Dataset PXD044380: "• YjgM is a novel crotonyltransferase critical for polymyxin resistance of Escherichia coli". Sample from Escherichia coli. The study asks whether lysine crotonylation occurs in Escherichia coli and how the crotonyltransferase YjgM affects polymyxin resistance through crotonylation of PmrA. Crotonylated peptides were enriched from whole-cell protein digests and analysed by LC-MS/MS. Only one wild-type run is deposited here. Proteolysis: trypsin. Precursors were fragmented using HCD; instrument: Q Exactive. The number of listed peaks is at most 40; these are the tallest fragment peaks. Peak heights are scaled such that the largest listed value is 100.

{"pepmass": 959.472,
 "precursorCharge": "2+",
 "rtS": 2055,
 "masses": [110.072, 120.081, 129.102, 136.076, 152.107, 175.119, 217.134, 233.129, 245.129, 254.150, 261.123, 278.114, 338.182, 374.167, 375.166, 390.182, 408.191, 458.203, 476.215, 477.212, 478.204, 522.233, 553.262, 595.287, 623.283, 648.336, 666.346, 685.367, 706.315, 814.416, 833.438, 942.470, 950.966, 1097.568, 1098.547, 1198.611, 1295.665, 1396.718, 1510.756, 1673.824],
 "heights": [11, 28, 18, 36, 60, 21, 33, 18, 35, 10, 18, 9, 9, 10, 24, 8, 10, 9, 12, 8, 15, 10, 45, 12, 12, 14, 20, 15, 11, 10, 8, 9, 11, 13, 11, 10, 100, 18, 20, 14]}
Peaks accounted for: y1 +R 175.119 | y2 +Y 338.182 | y5 +AYL 685.367 | y6 +E 814.416 | y8 +SK[Crotonyl] 1097.568 | y9 +T 1198.611 | y10 +P 1295.665 | y10^2+ 648.336 | y11 +T 1396.718 | y12 +N 1510.756 | y13 +Y 1673.824 | b2 +FP 245.129 | b3 +Y 408.191 | b4 +N 522.233 | b5 +T 623.283 | b3-18 390.182 | a2 217.134 | a5 595.287 | precursor-17^2+ 950.966 | internal-PY-28 233.129 | internal-PY 261.123 | internal-YN 278.114 | internal-PYN 375.166 | internal-PYNT 476.215 | imm(F) 120.081 | imm(Y) 136.076
Possible identities:
* FPYNTPTSK[Crotonyl]EAYLYR (very strong, 99%)
Modifications: crotonylation on K9
Molecular formula: C91H128N20O26
Monoisotopic mass: 1916.9309 Da
Share of listed intensity explained: 68%
Organism: Escherichia coli
Observed mass: 1916.929 Da